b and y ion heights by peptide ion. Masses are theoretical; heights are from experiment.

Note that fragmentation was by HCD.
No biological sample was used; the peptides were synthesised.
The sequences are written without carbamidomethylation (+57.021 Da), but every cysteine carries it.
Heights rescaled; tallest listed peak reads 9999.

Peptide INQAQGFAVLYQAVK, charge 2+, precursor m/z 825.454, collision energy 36
productMz:147.113, relInt:4199, assignment:y1
productMz:228.134, relInt:9799, assignment:b2
productMz:246.181, relInt:2500, assignment:y2
productMz:317.218, relInt:4899, assignment:y3
productMz:356.193, relInt:9999, assignment:b3
productMz:445.277, relInt:5400, assignment:y4
productMz:555.289, relInt:400, assignment:b5
productMz:608.340, relInt:9501, assignment:y5
productMz:721.424, relInt:7299, assignment:y6
productMz:759.378, relInt:300, assignment:b7
productMz:820.493, relInt:3798, assignment:y7
productMz:891.530, relInt:4899, assignment:y8
productMz:1038.598, relInt:1400, assignment:y9
productMz:1095.620, relInt:5497, assignment:y10
productMz:1205.631, relInt:500, assignment:b11
productMz:1223.678, relInt:1700, assignment:y11
productMz:1294.715, relInt:2300, assignment:y12

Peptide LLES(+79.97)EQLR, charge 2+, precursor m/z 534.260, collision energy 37
productMz:175.119, relInt:9999, assignment:y1
productMz:227.175, relInt:4799, assignment:b2
productMz:288.203, relInt:2900, assignment:y2
productMz:416.262, relInt:4099, assignment:y3
productMz:545.304, relInt:2300, assignment:y4
productMz:712.303, relInt:1500, assignment:y5
productMz:954.429, relInt:900, assignment:y7

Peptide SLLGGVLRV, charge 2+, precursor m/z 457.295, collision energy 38
productMz:201.123, relInt:3420, assignment:b2
productMz:274.187, relInt:263, assignment:y2
productMz:387.271, relInt:658, assignment:y3
productMz:486.340, relInt:395, assignment:y4
productMz:543.361, relInt:1710, assignment:y5
productMz:600.383, relInt:9999, assignment:y6
productMz:713.467, relInt:6313, assignment:y7